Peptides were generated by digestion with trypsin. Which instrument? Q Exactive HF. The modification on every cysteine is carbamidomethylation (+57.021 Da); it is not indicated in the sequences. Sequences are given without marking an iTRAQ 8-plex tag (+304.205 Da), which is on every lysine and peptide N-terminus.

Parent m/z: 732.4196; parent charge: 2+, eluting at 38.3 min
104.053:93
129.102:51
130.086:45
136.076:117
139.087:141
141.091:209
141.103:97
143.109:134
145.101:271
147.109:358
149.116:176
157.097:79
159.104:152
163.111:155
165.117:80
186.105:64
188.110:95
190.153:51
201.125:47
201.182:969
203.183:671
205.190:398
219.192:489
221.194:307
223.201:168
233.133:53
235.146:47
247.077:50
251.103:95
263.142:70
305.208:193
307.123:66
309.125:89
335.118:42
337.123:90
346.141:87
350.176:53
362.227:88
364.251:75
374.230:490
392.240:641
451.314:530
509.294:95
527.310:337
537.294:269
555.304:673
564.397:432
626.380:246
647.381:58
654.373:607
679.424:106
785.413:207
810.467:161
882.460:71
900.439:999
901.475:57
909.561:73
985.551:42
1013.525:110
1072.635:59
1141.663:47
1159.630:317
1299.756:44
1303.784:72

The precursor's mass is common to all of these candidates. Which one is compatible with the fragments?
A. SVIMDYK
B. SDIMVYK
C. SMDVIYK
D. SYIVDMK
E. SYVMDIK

E fits best. Matches among the b and y ions: 3 for A, 3 for B, 3 for C, 4 for D and 10 for E.

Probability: 0.99
Assigned peaks: 104.053 immonium M, 136.076 immonium Y, 346.141 internal VMD, 364.251 a1, 392.240 b1, 451.314 y1, 527.310 a2, 537.294 b2-18, 555.304 b2, 564.397 y2, 626.380 a3, 654.373 b3, 679.424 y3, 785.413 b4, 810.467 y4, 900.439 b5, 1013.525 b6